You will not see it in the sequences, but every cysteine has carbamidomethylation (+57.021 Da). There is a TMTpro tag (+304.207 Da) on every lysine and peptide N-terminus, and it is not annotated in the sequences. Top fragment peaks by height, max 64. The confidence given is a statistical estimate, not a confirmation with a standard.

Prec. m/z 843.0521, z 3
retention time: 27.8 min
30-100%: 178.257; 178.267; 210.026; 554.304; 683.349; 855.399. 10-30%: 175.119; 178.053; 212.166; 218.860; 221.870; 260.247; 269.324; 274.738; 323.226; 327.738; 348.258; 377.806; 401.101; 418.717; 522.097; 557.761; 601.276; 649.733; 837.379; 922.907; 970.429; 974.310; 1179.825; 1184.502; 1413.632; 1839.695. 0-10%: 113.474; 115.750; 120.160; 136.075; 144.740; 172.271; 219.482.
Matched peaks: {"136.075": "imm. Y", "175.119": "y1", "418.717": "b4^2", "554.304": "y5", "557.761": "b6^2", "601.276": "b7^2", "683.349": "y6", "837.379": "precursor-NH3^3", "855.399": "y8", "922.907": "b13^2", "970.429": "y9", "1184.502": "b7-NH3", "1413.632": "y13"}
Proposed sequence: MREDYDSVEQDGDEPGPQR
Conf.: 90%
Mods: only the fixed ones; Formula: C97[13C]7H160N28[15N]2O41S; Theoretical neutral mass: 2526.1254 Da; Bond coverage: 8 of 18; Protein match: RNA-binding protein 8A (Rbm8a, Q9CWZ3); Residues: 50-68; Taxon: Mus musculus

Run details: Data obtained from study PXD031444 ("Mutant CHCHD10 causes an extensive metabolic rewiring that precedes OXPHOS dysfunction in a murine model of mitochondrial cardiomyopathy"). In terms of species, the sample is from Mus musculus. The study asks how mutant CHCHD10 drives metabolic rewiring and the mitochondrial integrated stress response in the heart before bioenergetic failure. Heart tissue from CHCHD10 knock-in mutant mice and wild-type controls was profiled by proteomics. Conditions of this sample: material: heart. The proteins had been digested by trypsin. Spectra were recorded on Orbitrap Fusion Lumos using HCD fragmentation.